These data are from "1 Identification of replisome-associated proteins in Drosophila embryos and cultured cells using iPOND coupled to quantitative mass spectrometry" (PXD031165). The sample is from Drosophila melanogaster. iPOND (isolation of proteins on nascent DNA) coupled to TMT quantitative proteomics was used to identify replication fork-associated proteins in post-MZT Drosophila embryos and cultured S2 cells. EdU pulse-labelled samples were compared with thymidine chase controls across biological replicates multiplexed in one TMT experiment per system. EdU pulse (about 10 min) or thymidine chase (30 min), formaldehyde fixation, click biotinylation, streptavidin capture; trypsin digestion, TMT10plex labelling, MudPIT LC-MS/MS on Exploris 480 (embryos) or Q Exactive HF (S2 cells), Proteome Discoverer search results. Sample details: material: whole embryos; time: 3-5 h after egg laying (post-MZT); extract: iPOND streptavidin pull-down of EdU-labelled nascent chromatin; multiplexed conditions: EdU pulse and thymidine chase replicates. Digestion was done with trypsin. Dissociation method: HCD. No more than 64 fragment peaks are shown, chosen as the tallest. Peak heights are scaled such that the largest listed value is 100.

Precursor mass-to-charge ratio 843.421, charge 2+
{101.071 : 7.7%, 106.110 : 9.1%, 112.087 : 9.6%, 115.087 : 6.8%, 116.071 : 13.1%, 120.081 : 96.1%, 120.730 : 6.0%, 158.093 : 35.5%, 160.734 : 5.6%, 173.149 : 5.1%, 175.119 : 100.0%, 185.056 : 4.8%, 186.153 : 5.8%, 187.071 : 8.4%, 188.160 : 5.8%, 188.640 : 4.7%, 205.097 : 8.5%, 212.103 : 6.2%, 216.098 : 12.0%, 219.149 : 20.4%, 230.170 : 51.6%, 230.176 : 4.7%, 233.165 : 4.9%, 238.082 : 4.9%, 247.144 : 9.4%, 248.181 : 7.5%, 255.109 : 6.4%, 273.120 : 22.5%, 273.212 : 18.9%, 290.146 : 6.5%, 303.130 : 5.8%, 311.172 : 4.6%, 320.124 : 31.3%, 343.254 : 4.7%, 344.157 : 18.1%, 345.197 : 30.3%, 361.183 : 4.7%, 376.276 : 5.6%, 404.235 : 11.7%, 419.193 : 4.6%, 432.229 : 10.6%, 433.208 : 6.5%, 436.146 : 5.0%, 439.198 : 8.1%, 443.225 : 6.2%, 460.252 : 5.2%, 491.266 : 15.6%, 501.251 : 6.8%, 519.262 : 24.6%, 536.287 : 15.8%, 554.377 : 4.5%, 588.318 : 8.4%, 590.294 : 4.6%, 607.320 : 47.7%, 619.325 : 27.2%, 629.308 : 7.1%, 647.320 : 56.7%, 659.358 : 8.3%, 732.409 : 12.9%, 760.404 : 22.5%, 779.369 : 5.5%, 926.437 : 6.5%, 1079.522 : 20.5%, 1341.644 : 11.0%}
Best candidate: [+229.1629]-DSSQIFGDFVADR
Match probability: 99%
PTMs: a TMT 6/10/11-plex tag on the N-terminus
Elemental formula: C71[13C]4H113N18[15N]O25
Calculated monoisotopic mass: 1684.8260 Da
Matched intensity: 81%
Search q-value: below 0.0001
Source protein: GH05836p (Dmel\CG10139, Q7K5M2)
Position in protein: 179-191
Observed mass: 1684.827 Da
Stretches of unproven order: G7-D8
Labelled peaks: 101.07 [Q immonium], 112.09 [R-17 immonium], 120.08 [F immonium], 158.09 [y1-17], 175.12 [y1], 187.07 [int. AD], 205.10 [int. FG], 216.10 [int. SQ], 219.15 [int. FV-28], 230.17 [whole tag], 247.14 [int. FV], 273.12 [y2-17], 290.15 [y2], 303.13 [int. SSQ], 320.12 [int. FGD], 344.16 [y3-17], 345.20 [b1], 361.18 [y3], 404.24 [a2], 419.19 [int. GDFV], 432.23 [b2], 433.21 [int. IFGD], 443.23 [y4-17], 460.25 [y4], 491.27 [a3], 501.25 [b3-18], 519.26 [b3], 590.29 [y5-17], 607.32 [y5], 619.33 [a4], 629.31 [b4-18], 647.32 [b4], 732.41 [a5], 760.40 [b5], 779.37 [y7], 926.44 [y8], 1079.52 [b8], 1341.64 [y12]